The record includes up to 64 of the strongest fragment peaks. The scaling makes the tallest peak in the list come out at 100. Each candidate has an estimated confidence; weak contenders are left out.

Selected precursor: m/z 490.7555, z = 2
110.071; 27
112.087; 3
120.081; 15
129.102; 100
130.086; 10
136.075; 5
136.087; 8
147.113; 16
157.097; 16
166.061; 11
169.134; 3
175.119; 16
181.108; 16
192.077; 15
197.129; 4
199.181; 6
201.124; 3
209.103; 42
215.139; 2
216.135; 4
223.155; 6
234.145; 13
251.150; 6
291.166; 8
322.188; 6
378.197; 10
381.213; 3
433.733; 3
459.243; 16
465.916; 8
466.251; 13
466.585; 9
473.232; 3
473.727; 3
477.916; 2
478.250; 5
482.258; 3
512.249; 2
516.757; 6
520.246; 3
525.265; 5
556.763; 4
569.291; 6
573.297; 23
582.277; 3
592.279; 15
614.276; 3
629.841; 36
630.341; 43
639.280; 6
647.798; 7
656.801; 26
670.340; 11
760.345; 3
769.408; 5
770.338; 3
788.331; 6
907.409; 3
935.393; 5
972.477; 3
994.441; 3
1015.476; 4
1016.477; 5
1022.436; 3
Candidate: NPVTSTFSK - 90%
Formula: C43H69N11O15 | Theoretical neutral mass: 979.4975 Da | Explained intensity: 28% | Taxon: Mus musculus
Explained peaks:
imm. F 120.08
y1-H2O 129.10
y1-NH3 130.09
y1 147.11
y2-H2O 216.14
y2 234.15
y3 381.21
y8++ 433.73
y4 482.26
y5 569.29
y6 670.34
y7 769.41

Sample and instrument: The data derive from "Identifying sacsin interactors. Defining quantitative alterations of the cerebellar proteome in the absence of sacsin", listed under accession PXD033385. Species in the dataset: Homo sapiens and Mus musculus. The enzyme used for digestion was trypsin. Peptides were fragmented with HCD.